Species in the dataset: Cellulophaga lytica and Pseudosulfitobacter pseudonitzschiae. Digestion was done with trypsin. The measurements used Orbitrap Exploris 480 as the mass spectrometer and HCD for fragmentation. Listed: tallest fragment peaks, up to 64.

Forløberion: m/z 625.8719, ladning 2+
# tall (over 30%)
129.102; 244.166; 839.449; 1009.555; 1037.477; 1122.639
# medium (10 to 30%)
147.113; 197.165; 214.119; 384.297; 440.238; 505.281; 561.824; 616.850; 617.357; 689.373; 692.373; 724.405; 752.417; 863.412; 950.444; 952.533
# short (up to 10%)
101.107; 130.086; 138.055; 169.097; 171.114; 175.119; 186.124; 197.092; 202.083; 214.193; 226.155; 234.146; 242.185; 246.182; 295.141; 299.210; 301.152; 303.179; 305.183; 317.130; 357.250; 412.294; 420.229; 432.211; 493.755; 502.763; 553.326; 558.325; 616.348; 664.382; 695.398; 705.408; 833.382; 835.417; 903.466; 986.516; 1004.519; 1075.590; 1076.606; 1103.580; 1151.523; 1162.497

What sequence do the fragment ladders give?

The precursor ion (m/z 625.8719, charge 2+) has a neutral mass of 1249.729 Da.

y ladder as read from the C-terminus, with water plus a proton (19.018) as the base:
y1 175.119: +156.101 = R
y2 303.179: +128.060 = Q
y3 440.238: +137.059 = H
y4 553.326: +113.088 = L/I
y6 695.398: +142.072 = a gap consistent with A + A
y7 752.417: +57.019 = G
y8 839.449: +87.032 = S
y9 952.533: +113.084 = L/I
y10 1009.555: +57.022 = G
y11 1122.639: +113.084 = L/I
How far from the last y ion to MH+? 128.10 = K

b ladder (N-terminus first), start = proton (1.007):
b2 242.185: +241.178 = possibly K + L/I (order not shown)
b3 299.210: +57.025 = G
b4 412.294: +113.084 = L/I

What the steps support is KLGLSG<gap 142.072>LHQR; they leave the rest open. Each L may be isoleucine.

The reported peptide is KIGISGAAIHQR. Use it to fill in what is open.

142.072: AA, 142.074 by calculation
Total: 1249.726 Da calculated, 1249.729 Da from the precursor.

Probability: 99%
Fragment ions: 101.107 = a1, 171.114 = internal IG, 175.119 = y1, 214.193 = a2, 242.185 = b2, 299.210 = b3, 303.179 = y2, 384.297 = a4, 412.294 = b4, 420.229 = y8++, 440.238 = y3, 505.281 = y10++, 553.326 = y4, 561.824 = y11++, 617.357 = precursor-NH3++, 695.398 = y6, 752.417 = y7, 839.449 = y8, 952.533 = y9, 1009.555 = y10, 1122.639 = y11